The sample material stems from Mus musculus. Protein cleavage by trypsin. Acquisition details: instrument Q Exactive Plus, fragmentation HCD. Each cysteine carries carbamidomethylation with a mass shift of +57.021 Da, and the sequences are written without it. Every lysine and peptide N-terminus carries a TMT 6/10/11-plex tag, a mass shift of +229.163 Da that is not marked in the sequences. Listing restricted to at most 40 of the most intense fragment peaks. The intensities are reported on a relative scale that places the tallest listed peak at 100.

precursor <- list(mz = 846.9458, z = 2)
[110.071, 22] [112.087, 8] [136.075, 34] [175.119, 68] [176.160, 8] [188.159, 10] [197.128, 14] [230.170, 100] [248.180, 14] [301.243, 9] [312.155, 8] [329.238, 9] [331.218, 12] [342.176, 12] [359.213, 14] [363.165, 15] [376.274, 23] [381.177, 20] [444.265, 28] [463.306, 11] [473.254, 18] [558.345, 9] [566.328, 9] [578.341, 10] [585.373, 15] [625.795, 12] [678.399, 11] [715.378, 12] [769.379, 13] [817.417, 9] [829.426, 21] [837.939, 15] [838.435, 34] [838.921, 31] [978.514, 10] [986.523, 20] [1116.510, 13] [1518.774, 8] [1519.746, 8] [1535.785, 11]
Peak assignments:
* 376.27 = y1 +K
* 463.31 = y2 +S
* 678.40 = y4 +QS
* 978.51 = y6 +NW
* 359.21 = b1 +E
* 473.25 = b2 +N
* 715.38 = b4 +IE
* 829.43 = b5 +N
* 331.22 = a1
* 558.35 = a3
* 837.94 = parent-H2O++
* 838.44 = parent-NH3++
* 230.17 = cleaved tag
Leading candidate: ENIENWQSSK
ID confidence: confident
Precursor error: -6.7 ppm
Intensity explained: 40%
Cleavages seen: 7 of 9
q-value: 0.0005
From protein: Pre-mRNA cleavage complex 2 protein Pcf11 (Pcf11, G3X9Z4)
Position in protein: 584-593
Neutral mass: 1691.877 Da
Order not fixed by the main ion series: I3-E4, Q7-S8